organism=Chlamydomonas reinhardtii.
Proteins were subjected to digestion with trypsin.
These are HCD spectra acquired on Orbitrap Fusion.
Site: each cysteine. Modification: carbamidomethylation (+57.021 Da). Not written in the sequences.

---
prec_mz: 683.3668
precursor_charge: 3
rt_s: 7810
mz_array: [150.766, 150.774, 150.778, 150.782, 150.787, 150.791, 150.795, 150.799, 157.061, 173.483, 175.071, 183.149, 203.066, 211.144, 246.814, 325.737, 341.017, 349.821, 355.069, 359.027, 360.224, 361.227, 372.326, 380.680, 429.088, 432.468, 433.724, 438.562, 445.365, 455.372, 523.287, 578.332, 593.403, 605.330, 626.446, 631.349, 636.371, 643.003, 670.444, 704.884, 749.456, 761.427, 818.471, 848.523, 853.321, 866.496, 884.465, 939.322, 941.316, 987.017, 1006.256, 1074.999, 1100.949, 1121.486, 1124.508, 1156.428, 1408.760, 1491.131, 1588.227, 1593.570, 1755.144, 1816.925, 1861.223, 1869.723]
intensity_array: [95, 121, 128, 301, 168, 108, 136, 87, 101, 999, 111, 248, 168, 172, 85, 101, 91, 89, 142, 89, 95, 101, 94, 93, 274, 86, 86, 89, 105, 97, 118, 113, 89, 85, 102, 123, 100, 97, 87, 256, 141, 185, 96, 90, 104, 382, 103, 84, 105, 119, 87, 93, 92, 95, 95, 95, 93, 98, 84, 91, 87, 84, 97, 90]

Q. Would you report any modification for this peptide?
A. Modifications to report: none.

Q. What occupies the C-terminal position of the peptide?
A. K = lysine.

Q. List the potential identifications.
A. SDNPIIFFEHVLLYNVK
Estimated confidence: almost certain, 99%
Competing matches: n/a

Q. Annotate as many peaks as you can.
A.
360.224  y3
523.287  y4
636.371  y5
749.456  y6
848.523  y7
631.349  y10 2+
1408.760  y11
704.884  y11 2+
761.427  y12 2+
866.496  y14 2+
203.066  b2
175.071  a2

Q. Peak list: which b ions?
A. b2.